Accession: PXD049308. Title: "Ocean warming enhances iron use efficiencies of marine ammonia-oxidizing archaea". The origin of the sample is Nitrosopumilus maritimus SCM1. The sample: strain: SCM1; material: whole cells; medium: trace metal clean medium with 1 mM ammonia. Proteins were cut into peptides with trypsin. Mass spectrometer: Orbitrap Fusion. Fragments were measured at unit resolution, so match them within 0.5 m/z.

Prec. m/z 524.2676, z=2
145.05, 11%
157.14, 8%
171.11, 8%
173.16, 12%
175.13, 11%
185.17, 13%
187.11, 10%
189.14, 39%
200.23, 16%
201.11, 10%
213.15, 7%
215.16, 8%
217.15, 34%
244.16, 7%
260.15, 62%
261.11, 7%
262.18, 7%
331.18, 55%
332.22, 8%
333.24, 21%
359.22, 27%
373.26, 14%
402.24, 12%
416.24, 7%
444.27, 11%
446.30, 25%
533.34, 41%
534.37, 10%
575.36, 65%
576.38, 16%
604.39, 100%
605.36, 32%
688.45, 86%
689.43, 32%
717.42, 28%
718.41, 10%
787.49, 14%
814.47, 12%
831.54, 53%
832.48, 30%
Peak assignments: 175.13 y1 | 402.24 y3 | 533.34 y4 | 604.39 y5 | 717.42 y6 | 359.22 y6²⁺ | 831.54 y7 | 217.15 b2 | 331.18 b3 | 444.27 b4 | 157.14 y1-H2O | 814.47 y7-NH3 | 189.14 a2 | 534.37 y4 isotope | 605.36 y5 isotope | 718.41 y6 isotope | 832.48 y7 isotope
Possible identities:
1. SENLAMNIR (99%)
PTMs: none; Calculated monoisotopic mass: 1046.5179 Da; Mass error: +2.6 ppm; Explained intensity: 52%; Bonds covered: 6 of 8; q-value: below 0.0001; Source protein: Transcription termination factor FttA (fttA, A9A2U6); Protein's organism: Nitrosopumilus maritimus